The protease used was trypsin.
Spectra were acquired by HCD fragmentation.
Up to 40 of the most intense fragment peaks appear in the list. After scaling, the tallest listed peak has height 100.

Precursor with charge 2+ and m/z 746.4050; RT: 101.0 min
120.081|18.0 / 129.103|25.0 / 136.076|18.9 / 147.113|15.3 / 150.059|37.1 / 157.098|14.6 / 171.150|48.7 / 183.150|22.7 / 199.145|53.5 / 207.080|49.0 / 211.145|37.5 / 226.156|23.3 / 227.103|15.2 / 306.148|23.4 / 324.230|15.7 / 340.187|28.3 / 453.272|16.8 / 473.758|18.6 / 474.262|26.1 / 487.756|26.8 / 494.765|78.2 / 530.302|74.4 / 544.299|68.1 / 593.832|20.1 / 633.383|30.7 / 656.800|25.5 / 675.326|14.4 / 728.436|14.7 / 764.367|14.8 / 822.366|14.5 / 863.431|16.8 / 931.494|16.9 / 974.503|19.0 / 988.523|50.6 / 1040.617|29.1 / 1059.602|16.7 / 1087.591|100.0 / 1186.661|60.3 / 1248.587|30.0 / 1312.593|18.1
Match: LPLVGGHEGAGVVVGM
Chance of being right: 99%
Also possible: none in contention
PTMs: none
Chemical formula: C66H110N18O19S
Theoretical neutral mass: 1490.7915 Da
Mass error: +2.6 ppm
Matched intensity: 59%
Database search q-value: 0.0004
Precursor neutral mass: 1490.795 Da
Peptide ends: one end was not made by the enzyme
Residues whose order the peaks leave open: L1-P2, V4-A10
Assigned peaks: {"internal VG-CO": 129.103, "y1": 150.059, "internal VG": 157.098, "internal VV-CO": 171.150, "a2": 183.150, "internal VV": 199.145, "y2": 207.080, "b2": 211.145, "y3": 306.148, "b3": 324.230, "b11 2+": 494.765, "b12 2+": 544.299, "b13 2+": 593.832, "b10": 931.494, "b11": 988.523, "a12": 1059.602, "b12": 1087.591, "b13": 1186.661}